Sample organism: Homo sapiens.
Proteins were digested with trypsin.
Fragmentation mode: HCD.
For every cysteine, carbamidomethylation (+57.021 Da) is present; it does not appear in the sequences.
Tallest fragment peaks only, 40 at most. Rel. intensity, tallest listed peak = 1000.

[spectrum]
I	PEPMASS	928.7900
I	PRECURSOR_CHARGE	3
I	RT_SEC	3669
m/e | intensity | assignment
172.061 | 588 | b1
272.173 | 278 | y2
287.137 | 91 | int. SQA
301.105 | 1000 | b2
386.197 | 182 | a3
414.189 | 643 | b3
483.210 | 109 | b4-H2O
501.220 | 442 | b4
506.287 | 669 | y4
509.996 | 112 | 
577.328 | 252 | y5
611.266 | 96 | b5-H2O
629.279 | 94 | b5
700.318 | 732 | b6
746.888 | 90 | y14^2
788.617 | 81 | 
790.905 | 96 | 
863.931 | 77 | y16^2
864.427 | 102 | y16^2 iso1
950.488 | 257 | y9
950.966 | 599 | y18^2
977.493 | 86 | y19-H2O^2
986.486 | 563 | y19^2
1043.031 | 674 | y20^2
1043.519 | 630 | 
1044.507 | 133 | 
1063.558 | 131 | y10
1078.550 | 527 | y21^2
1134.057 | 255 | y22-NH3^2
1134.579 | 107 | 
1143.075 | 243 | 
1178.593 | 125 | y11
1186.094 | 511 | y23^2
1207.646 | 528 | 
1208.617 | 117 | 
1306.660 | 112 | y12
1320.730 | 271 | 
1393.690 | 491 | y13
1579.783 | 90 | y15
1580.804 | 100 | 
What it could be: {"[Acetyl]-EELSQALASSFSVSQDLNSTAAPHPR": 0.99}
PTMs: acetylation on the N-terminus
Monoisotopic mass: 2783.3362 Da
Cleavages seen: 19 of 25
Protein match: Snurportin-1 (SNUPN, O95149)
Position in protein: 2-27
Organism: Homo sapiens
Precursor neutral mass: 2783.348 Da
Residues whose order the peaks leave open: N18-A21, P23-H24, P25-R26